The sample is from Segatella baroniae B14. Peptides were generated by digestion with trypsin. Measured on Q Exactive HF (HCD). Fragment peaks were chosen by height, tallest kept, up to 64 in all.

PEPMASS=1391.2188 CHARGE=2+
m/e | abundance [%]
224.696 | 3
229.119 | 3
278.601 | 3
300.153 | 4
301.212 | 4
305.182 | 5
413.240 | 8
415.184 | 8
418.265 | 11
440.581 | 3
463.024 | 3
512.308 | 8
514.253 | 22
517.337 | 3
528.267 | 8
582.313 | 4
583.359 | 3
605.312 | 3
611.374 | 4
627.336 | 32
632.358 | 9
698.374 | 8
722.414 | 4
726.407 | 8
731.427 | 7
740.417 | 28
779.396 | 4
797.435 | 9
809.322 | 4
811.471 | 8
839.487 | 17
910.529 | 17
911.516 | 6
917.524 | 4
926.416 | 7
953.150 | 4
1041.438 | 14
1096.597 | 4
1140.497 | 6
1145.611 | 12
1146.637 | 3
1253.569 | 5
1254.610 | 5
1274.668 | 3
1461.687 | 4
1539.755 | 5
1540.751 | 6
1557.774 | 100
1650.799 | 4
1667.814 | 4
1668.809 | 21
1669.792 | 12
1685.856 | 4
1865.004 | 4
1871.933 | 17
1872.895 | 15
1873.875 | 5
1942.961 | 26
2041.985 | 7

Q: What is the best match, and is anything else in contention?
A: DLVDAILVAWQPGEEGGNSVVDVLTGK
Certainty: high

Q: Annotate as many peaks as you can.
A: b2 at 229.119, int DAI at 300.153, y3 at 305.182, int DAIL at 413.240, y4 at 418.265, b5 at 514.253, y5 at 517.337, b6 at 627.336, y6 at 632.358, b7-H2O at 722.414, y7 at 731.427, b7 at 740.417, y16²⁺ at 779.396, b8 at 839.487, b9 at 910.529, y9 at 917.524, b10 at 1096.597, y12 at 1145.611, y13 at 1274.668, y16-H2O at 1539.755, y16-NH3 at 1540.751, y16 at 1557.774, y17-H2O at 1667.814, y17-NH3 at 1668.809, y17 at 1685.856, y18 at 1871.933, y19 at 1942.961, y20 at 2041.985

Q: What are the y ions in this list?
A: y3, y4, y5, y6, y7, y9, y12, y13, y16, y17, y18, y19 and y20.

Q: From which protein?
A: Exo-1,4-beta glucosidase (PBR_0352, D8DY03), residues 542 to 568.

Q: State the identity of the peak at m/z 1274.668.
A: Assignment for m/z 1274.668: y13, i.e. the last 13 residues (EGGNSVVDVLTGK), charge 1+.